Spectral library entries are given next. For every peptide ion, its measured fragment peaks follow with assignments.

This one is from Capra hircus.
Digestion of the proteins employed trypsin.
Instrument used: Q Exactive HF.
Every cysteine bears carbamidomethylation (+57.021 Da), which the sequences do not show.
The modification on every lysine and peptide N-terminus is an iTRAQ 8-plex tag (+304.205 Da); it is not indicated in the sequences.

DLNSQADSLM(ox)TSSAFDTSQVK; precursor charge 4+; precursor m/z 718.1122
101.071 21 immonium Q
105.066 8
110.071 10
141.093 9
141.103 8
145.100 13
147.109 21
149.117 10
171.076 8
201.182 29
203.184 25
205.190 19
216.097 46 int(SQ)
219.193 28
221.194 19
223.201 13
249.091 12 int(M(ox)T)
263.102 9 int(FD)
305.209 17 intact tag
358.694 12
367.207 9
367.702 13
418.294 13
420.236 55 b1
451.314 100 y1
467.251 9
533.320 32 b2
550.383 40 y2
647.363 39 b3
661.418 10 y3-NH3
716.386 11 b4-H2O
734.396 13 b4
765.474 8 y4
862.453 21 b5
933.486 11 b6
1018.512 10
1048.518 15 b7
1117.541 15 b8-H2O
1131.601 24
1135.537 13 b8
Reliability: 0.99

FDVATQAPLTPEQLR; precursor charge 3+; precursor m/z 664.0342
101.071 29 immonium Q
110.071 38
136.075 19
141.092 11
141.104 10
145.100 23
147.109 26
155.082 12
158.093 13 y1-NH3
159.104 11
163.111 12
175.118 31 y1
183.149 24 int(PL-CO)
201.182 29
203.184 19
205.190 15
211.144 19 int(PL)
219.192 17
221.195 18
227.430 16
230.114 14 int(TQ)
305.208 25
323.219 15
355.161 20 int(PEQ)
390.297 11
416.261 13 y3
418.292 35
419.241 10
451.314 17
452.271 23
565.361 31
567.303 100 b2
642.362 37 y5
666.374 55 b3
699.377 13
737.410 39 b4
743.403 13 y6
820.442 17 b5-H2O
856.487 11 y7
953.540 60 y8
Reliability: 0.99

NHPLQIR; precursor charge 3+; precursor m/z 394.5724
101.071 5 immonium Q
110.071 100 immonium H
112.087 2 immonium R-NH3
141.091 3
147.110 5
153.108 14
158.093 7 y1-NH3
159.104 3
163.098 3
163.111 2
175.119 17 y1
183.149 14 int(PL-CO)
197.129 2
201.182 4
203.184 4
211.145 6 int(PL)
214.154 3 int(LQ-CO)
242.150 7 int(LQ)
256.148 11
264.659 3
271.176 5 y2-NH3
278.658 3 b2 2+
288.203 4 y2
305.207 3
313.704 3 y5 2+
339.202 11 int(PLQ)
374.230 3
381.225 4
391.256 7 a1
398.251 2 y3-H2O
399.236 3 y3-NH3
416.262 14 y3
418.247 2
419.252 46 b1
528.317 5 a2
529.346 26 y4
539.285 3 b2-NH3
556.311 5 b2
609.370 3 y5-NH3
626.399 31 y5
Reliability: 0.99

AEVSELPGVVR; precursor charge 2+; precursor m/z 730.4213
102.055 11 immonium E
145.101 9
147.109 15
155.081 16 int(PG)
158.092 9 y1-NH3
175.119 48 y1
183.149 9 int(LP-CO)
201.183 24
203.184 21
205.190 13
211.144 10 int(LP)
219.192 11
221.194 9
254.150 18 int(PGV)
257.160 10 y2-NH3
305.208 10
353.220 10 int(PGVV)
376.246 49 b1
477.293 23 a2
505.288 29 b2
510.305 29 y5-NH3
527.331 31 y5
604.358 12 b3
631.363 10
640.413 33 y6
702.402 9
820.432 25 b5
856.490 25 y8
933.517 14 b6
939.563 11
940.561 11
955.555 32 y9
1084.599 35 y10
1155.637 100
1239.658 8
1241.661 11
1311.722 8
1313.738 16
1317.735 15
1319.747 9
Reliability: 0.99

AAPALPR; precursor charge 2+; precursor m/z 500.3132
110.071 21
112.087 14 immonium R-NH3
140.082 11
141.092 10
145.101 12
147.109 14
149.117 8
153.107 8
158.092 10 y1-NH3
159.105 15
163.111 14
169.098 20
175.119 28 y1
201.182 29
203.183 27
205.191 14
212.141 10
219.193 12
221.195 11
223.201 8
240.134 12 int(APA)
255.145 61 y2-NH3
272.172 28 y2
282.182 11 int(PAL)
305.208 13
311.173 13
368.229 9 y3-NH3
376.244 47 b1
385.257 10 y3
419.290 9 a2
447.281 39 b2
451.318 9
553.345 40 y5
615.372 26 b4
624.386 27 y6
695.421 100
835.500 9
851.506 18
853.516 28
857.521 33
Reliability: 0.99

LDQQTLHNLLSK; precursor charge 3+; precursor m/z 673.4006
101.071 11 immonium Q
110.071 100 immonium H
141.093 14
143.108 6
145.101 13
147.109 20
171.105 8
175.120 14
201.183 38
203.184 29
205.190 13
219.191 20
221.194 15
223.204 9
227.415 15
252.112 10
305.209 18 intact tag
418.294 16 b1
451.313 26 y1
508.325 7
533.321 26 b2
538.345 17 y2
651.432 12 y3
661.380 11 b3
724.422 8
789.434 13 b4
872.482 15 b5-H2O
890.496 17 b5
1003.565 14 b6
1280.429 9
1468.648 10
Reliability: 0.99